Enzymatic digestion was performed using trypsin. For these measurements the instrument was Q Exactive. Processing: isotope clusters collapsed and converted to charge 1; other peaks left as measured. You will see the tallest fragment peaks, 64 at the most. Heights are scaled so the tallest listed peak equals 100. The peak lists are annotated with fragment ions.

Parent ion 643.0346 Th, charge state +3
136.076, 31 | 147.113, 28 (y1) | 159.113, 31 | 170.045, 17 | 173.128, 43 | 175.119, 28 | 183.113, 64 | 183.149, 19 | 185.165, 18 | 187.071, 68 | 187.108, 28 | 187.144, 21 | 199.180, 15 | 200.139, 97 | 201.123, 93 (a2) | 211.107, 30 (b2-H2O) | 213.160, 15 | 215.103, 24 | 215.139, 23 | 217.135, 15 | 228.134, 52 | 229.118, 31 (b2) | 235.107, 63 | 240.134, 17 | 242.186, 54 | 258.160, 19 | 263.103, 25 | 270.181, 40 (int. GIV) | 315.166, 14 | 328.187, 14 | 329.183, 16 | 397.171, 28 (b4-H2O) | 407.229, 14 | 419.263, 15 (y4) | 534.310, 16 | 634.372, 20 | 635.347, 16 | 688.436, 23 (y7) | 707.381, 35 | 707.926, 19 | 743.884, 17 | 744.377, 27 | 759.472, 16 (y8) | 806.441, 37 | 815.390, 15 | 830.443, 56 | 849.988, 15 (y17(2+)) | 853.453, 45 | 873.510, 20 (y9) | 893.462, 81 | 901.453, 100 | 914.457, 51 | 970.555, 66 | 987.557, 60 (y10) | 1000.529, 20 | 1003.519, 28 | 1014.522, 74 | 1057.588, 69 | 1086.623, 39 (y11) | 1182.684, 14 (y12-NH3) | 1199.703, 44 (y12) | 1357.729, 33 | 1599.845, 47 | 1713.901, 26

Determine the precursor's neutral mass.
Computed: 1926.082 Da. Method: (m/z − 1.00728) × 3.

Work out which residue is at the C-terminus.
It is lysine (K).

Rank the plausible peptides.
EVGEVTILVNNAGIVSGKK
Confidence: confident

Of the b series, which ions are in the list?
b2.

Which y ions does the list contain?
y1, y4, y7, y8, y9, y10, y11, y12 and y17.

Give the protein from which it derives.
Epidermal retinol dehydrogenase 2 (NEMVEDRAFT_v1g194889, A7SZ09), residues 111 to 129; it is shared, with other genes numbering 1.

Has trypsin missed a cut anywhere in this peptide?
1 (after K18).